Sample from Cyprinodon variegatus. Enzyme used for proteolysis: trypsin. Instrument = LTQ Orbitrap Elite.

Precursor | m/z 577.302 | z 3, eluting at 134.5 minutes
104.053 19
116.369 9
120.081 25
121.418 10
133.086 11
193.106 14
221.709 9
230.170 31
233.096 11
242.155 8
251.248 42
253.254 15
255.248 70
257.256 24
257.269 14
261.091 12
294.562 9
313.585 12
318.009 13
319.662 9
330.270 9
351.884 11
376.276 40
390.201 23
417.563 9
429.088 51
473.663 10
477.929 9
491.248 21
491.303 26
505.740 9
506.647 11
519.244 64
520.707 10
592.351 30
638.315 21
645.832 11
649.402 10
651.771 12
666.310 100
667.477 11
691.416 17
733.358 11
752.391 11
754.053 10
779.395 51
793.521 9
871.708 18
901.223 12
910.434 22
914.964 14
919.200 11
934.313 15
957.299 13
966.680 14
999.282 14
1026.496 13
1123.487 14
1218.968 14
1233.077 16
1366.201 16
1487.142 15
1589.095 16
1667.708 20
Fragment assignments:
mz,ion
376.28,y1
491.30,y2
592.35,y3
691.42,y4
390.20,b1
519.24,b2
666.31,b3
779.40,b4
910.43,b5
491.25,a2
638.32,a3
104.05,imm(M)
120.08,imm(F)
230.17,tag ion
ID: [TMT6plex]-C[Carbamidomethyl]EFIMEVTDK[TMT6plex] (confident, 99%)
Formula: C70[13C]8H126N14[15N]2O23S2
Calculated mass: 1728.8832 Da
Bond coverage: 9 of 9
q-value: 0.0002
Stretches of unproven order: none